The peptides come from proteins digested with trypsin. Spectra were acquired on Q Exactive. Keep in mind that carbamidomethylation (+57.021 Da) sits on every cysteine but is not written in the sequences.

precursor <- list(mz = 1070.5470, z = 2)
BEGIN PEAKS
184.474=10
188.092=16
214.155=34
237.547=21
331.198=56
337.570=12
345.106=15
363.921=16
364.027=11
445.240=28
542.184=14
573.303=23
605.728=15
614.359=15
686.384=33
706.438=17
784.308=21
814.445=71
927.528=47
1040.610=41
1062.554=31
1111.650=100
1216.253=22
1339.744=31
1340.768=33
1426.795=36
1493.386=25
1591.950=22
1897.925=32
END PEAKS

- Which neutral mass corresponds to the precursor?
  2139.079 Da, found by subtracting 1.00728 from the m/z and multiplying the difference by 2.

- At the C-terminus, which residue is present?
  Lysine, i.e. K.

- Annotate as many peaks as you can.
  m/z 331.20: y3
m/z 445.24: y4
m/z 573.30: y5
m/z 686.38: y6
m/z 814.45: y7
m/z 927.53: y8
m/z 1040.61: y9
m/z 1111.65: y10
m/z 1426.80: y13
m/z 784.31: b8-NH3
m/z 214.16: a2
m/z 345.11: int. GGDD

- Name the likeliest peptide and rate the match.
  QIGGDDQSDIALLQIQNPSK [99%]

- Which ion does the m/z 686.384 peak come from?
  m/z 686.384 = y6; the last 6 residues (IQNPSK), charge 1+.

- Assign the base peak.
  The peak at m/z 1111.650 is the ion y10, which here means the last 10 residues (ALLQIQNPSK), charge 1+.

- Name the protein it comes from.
  peptidase Do (degQ, A0A0F6B7D9, Salmonella typhimurium), residues 131 to 150.

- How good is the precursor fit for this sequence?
  Expected m/z 1070.5477; deviation -0.6 ppm.